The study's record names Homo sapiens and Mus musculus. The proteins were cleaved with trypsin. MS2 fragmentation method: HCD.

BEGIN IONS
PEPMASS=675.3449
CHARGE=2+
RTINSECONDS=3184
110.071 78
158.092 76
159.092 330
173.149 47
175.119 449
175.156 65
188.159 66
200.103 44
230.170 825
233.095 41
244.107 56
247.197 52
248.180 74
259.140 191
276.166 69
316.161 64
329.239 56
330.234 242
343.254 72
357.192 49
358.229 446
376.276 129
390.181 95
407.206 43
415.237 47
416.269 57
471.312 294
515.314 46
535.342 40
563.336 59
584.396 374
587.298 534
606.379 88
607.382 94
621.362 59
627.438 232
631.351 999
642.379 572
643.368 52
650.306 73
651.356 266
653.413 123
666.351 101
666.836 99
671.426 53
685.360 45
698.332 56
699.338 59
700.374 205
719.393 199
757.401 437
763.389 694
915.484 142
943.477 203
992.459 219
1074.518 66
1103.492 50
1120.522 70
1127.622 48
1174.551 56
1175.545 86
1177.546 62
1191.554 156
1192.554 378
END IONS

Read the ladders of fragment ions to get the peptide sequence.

With m/z 675.3449 and charge 2+, the precursor has a neutral mass of 1348.675 Da.

The y-ion series, read from the C-terminus, with a start of 19.018 (water plus a proton):
y1 175.119: +156.101 = R
y2 276.166: +101.047 = T
y3 407.206: +131.040 = M
y5 650.306: +243.100 = a gap (could be D + Q, or E + N, or G + W, in either order)
y6 763.389: +113.083 = L/I
y ion 992.459: +229.070 = a gap (could be D + N, in either order)
End of the y ladder to MH+: 357.22 = Q with the terminal +229.16

Beginning at a proton (1.007), read the b ions from the N-terminus:
b1 358.229: +357.222 = Q with the terminal +229.16
b ion 587.298: +229.069 = a gap (could be D + N, in either order)
b ion 700.374: +113.076 = L/I
b ion 757.401: +57.027 = G
b ion 943.477: +186.076 = W
b ion 1074.518: +131.041 = M
End of the b ladder to MH+ - H2O: 257.15 = a gap (could be R + T, in either order)

These singly charged ions give only part of the sequence: (+229.16)-Q(229.069 Da)LGWMTR. Any L could be I.

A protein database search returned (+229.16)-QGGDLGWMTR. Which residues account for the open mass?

GGD weighs 229.070, for the gap of 229.069.
The whole peptide comes to 1348.676 Da, against 1348.675 measured.

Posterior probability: 99%
Ion assignments: 158.092 y1-NH3, 159.092 imm W, 175.119 y1, 230.170 tag ion, 233.095 int. MT, 244.107 int. GW, 259.140 y2-NH3, 276.166 y2, 330.234 a1, 357.192 int. LGW, 358.229 b1, 390.181 y3-NH3, 407.206 y3, 587.298 b4, 650.306 y5, 666.836 parent-NH3²⁺, 700.374 b5, 757.401 b6, 763.389 y6, 915.484 a7, 943.477 b7, 992.459 y9, 1074.518 b8